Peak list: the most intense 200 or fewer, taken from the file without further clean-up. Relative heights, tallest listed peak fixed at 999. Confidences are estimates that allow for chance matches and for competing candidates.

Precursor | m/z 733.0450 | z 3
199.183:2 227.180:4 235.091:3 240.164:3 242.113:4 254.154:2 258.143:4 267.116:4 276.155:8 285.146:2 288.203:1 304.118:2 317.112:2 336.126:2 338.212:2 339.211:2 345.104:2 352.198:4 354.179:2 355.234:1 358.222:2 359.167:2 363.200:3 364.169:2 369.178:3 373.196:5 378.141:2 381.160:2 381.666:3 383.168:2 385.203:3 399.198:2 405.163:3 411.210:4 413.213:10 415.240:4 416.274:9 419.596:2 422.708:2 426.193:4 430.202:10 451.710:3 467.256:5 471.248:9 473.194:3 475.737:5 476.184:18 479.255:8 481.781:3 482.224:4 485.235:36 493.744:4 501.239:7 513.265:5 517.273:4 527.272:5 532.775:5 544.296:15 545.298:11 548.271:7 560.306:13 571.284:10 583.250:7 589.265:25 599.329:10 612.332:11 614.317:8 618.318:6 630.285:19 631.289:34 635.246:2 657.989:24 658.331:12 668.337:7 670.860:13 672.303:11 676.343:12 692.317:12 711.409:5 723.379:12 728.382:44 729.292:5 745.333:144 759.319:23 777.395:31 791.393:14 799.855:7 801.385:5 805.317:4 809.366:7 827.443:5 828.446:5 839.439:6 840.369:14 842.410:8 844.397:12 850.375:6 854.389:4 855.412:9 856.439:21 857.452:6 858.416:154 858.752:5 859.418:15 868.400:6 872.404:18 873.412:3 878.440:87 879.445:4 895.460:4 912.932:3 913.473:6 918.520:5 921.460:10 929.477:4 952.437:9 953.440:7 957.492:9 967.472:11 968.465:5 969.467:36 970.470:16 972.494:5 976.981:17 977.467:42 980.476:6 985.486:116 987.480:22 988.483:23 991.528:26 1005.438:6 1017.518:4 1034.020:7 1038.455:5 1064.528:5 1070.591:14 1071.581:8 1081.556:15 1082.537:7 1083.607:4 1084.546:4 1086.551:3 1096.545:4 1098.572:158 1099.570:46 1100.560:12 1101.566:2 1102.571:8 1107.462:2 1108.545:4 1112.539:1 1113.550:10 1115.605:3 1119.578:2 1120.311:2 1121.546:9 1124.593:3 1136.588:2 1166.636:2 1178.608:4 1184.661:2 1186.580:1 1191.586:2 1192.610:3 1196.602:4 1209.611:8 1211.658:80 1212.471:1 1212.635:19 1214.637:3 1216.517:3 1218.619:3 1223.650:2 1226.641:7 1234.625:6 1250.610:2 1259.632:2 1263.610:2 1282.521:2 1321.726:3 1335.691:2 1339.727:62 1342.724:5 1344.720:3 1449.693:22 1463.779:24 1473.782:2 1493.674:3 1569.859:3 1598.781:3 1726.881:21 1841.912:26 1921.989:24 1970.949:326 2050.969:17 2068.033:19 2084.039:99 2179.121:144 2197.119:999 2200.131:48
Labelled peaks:
mz,ion
2197.119,p
1970.949,y16
1098.572,b9
858.416,y7
745.333,y6
985.486,b8
2084.039,y17
1211.658,b10
1339.727,b11
1099.570,b9 M+1
728.382,b6
977.467,y16-NH3++
485.235,y8-NH3++
631.289,y5
1841.912,y15
1921.989,b16
1726.881,y14
856.439,b7
1212.635,y10
976.981,y16-H2O++
859.418,y7 M+1
1081.556,b9-NH3
791.393,y13-NH3++
967.472,b8-H2O
413.213,y3
921.460,y15++
471.248,b4
957.492,a8
276.155,y2
1034.020,y17-NH3++
1082.537,y9-NH3
827.443,b14++
828.446,a7
227.180,b2
493.744,y8++
258.143,y2-H2O
1598.781,y13
338.212,b3-H2O
199.183,a2
364.169,y6-H2O++
355.234,internal LLQ
Peptide matches:
  LLEDKEQELLQLNSMHEK [confident, 99%]
Molecular formula: C94H157N25O33S | Cleavages seen: 16 of 17 | Taxon: Phytophthora nicotianae | Stretches of unproven order: E17-K18
Probably mixed in: MTDQITTMEGAIR, charge 2, m/z 733.86; its peaks: y2 288.203, b4 476.184, b5 589.265, y6 676.343, y7 777.395, y8 878.440, y9 991.528

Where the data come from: The specimen is from Phytophthora nicotianae. The sample: material: zoospore flagella membrane fraction; time: zoospore stage; medium: V8 liquid medium, then 2% water agar for 7 days, zoospores released in water; extract: membrane-enriched (Mem-PER), SDS-PAGE gel band in-gel tryptic digest. The peptides result from digestion with trypsin. Run on timsTOF Pro.